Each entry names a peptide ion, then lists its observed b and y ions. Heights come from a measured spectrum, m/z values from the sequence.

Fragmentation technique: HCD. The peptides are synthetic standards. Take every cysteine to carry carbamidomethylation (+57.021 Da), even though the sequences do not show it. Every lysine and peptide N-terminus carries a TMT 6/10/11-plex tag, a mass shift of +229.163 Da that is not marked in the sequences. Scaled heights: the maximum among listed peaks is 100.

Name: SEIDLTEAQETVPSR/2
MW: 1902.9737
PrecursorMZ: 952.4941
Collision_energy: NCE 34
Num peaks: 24
175.12 23 y1
262.15 2 y2
317.20 29 b1
359.20 63 y3
446.24 70 b2
458.27 14 y4
559.33 58 b3
674.36 100 b4
688.36 7 y6
787.44 22 b5
816.42 7 y7
887.46 22 y8
888.49 23 b6
1016.50 7 y9
1017.53 20 b7
1088.57 11 b8
1117.55 11 y10
1216.63 5 b9
1230.63 24 y11
1345.66 13 y12
1446.72 2 b11
1458.74 5 y13
1545.78 2 b12
1587.79 1 y14

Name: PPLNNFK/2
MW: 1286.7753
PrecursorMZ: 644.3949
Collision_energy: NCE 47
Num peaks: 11
327.22 7 b1
376.28 100 y1
424.28 2 b2
523.34 17 y2
537.36 7 b3
637.39 10 y3
651.40 7 b4
751.43 11 y4
765.45 5 b5
864.51 3 y5
961.57 10 y6

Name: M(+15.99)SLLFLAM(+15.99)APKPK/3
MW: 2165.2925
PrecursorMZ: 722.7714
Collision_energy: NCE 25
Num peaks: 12
464.32 100 y4++
473.33 40 y2
499.84 40 y5++
573.36 20 y6++
665.42 20 y8++
690.41 20 b4
795.50 20 y10++
847.49 40 b11++
895.55 20 y12++
927.64 80 y4
1021.60 20 b7
1239.67 20 b9

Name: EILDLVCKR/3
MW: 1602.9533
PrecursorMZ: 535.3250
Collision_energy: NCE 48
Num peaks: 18
175.12 37 y1
266.69 2 y2++
359.21 58 b1
396.24 5 y4++
452.78 29 y5++
472.30 38 b2
510.30 3 y6++
532.38 2 y2
566.84 3 y7++
585.38 17 b3
623.38 4 y8++
692.41 5 y3
700.41 100 b4
813.49 13 b5
904.56 7 y5
912.56 3 b6
1019.59 4 y6
1132.67 2 y7